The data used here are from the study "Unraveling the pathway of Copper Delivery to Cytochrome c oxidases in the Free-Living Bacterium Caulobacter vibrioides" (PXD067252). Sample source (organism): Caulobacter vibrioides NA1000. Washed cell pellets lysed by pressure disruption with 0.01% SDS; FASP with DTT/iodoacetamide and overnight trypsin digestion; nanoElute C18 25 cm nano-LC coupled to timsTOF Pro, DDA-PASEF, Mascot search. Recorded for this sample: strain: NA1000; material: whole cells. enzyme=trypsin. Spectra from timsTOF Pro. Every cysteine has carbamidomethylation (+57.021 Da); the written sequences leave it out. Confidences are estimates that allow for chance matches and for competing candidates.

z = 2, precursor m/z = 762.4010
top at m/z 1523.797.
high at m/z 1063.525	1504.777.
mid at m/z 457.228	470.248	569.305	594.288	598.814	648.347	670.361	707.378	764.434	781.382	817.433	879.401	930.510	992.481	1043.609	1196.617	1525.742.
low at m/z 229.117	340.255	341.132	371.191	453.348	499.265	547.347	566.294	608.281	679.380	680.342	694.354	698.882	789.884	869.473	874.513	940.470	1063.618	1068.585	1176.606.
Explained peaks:
470.248 → y4+
670.361 → y6+ +SL
817.433 → y7+ +F
930.510 → y8+ +L
1196.617 → y10+ +EH
598.814 → y10++
648.347 → y11++ +V
229.117 → b2+ +EV
457.228 → b4+ +VE
594.288 → b5+ +H
707.378 → b6+ +L
566.294 → a5+
679.380 → a6+
1523.797 → prec+
Likeliest peptide: EVVEHLFSLGHTR
Match confidence: high, 99%
Other candidates: none close
Mods: none | Theoretical neutral mass: 1522.7892 Da | Mass error: -1.2 ppm | Bonds covered: 7 of 12 | Source protein: LacI-family transcriptional regulator (CCNA_01020, A0A0H3C5A4) | Location: 168-180